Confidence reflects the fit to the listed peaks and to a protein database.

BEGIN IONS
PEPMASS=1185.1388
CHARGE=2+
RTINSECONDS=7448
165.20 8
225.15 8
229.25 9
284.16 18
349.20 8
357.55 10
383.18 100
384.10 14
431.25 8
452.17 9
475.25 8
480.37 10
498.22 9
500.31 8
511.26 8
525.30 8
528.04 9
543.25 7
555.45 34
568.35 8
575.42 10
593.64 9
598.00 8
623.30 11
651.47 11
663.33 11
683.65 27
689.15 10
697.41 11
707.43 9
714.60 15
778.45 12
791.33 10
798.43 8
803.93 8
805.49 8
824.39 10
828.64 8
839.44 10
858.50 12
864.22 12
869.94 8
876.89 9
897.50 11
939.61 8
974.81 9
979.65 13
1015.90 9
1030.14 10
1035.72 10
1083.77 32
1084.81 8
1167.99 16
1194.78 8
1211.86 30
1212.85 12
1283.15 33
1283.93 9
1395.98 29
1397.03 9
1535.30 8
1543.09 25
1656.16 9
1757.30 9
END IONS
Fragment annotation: 555.45 y5, 683.65 y6, 798.43 y7, 897.50 y8, 1083.77 y10, 1211.86 y11, 1283.15 y12, 1395.98 y13, 1543.09 y14, 1656.16 y15, 828.64 y15++, 1757.30 y16, 500.31 b5, 714.60 b7, 974.81 b9, 979.65 y9-NH3, 1194.78 y11-NH3, 1084.81 y10 M+1, 1212.85 y11 M+1, 1397.03 y13 M+1
Interpretation: TDPADLTLFLAQSVVDQPALVR, 99%
Mods: none; Chemical formula: C106H173N27O34; Calculated monoisotopic mass: 2368.2638 Da; Share of listed intensity explained: 39%; Backbone bonds with an ion: 12 of 21; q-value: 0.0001; Source protein: Uncharacterized protein (DR_2009, Q9RSW2); Order taken from the database: T1-D5, S13-V14, P18-R22

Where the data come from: Digestion of the proteins employed trypsin. Tandem mass spectra were obtained by HCD. Expect fragment mass errors of up to 0.5 m/z.